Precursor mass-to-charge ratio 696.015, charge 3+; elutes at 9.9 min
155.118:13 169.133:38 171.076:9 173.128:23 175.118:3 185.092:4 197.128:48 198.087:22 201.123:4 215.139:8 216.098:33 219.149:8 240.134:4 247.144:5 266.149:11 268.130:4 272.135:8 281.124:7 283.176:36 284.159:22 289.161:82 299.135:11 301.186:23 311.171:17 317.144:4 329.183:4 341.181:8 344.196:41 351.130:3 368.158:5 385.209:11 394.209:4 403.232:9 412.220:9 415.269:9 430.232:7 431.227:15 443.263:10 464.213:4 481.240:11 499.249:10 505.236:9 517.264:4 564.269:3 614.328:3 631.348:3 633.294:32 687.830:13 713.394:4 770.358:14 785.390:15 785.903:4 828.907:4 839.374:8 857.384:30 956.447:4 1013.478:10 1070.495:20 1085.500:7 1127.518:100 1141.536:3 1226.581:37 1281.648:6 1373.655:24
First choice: AGSITSPVFVGGGVSHGATN(deam)NR
Chance of being right: 0.99
Calculated monoisotopic mass: 2085.0239 Da
Share of listed intensity explained: 82%
Bond coverage: 16 of 21
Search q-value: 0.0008
Protein: Large ribosomal subunit protein uL4 (rplD, P56032)
Residues: 73-94
Residues the ladder does not order: A1-S3, P7-V8, G17-A18, T19-N20
Peaks accounted for: 175.118 is y1 +R; 289.161 is y2 +N; 505.236 is y4 +TN(deam); 633.294 is y6 +GA; 770.358 is y7 +H; 857.384 is y8 +S; 956.447 is y9 +V; 1013.478 is y10 +G; 1070.495 is y11 +G; 1127.518 is y12 +G; 564.269 is y12 2+; 1226.581 is y13 +V; 1373.655 is y14 +F; 785.390 is y16 2+ +PV; 828.907 is y17 2+ +S; 216.098 is b3 +AGS; 329.183 is b4 +I; 430.232 is b5 +T; 517.264 is b6 +S; 272.135 is y2-NH3; 839.374 is y8-H2O; 198.087 is b3-H2O; 311.171 is b4-H2O; 412.220 is b5-H2O; 499.249 is b6-H2O; 301.186 is a4; 169.133 is int PV-CO; 173.128 is int SI-CO; 185.092 is int SP; 197.128 is int PV; 201.123 is int SI; 215.139 is int IT; 219.149 is int VF-CO; 247.144 is int VF; 266.149 is int SPV-H2O; 284.159 is int SPV; 344.196 is int PVF; 385.209 is int TSPV; 403.232 is int VFVG; 431.227 is int SPVF; 443.263 is int PVFV

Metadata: Sample conditions: organism: Helicobacter pylori. Cleaved with trypsin.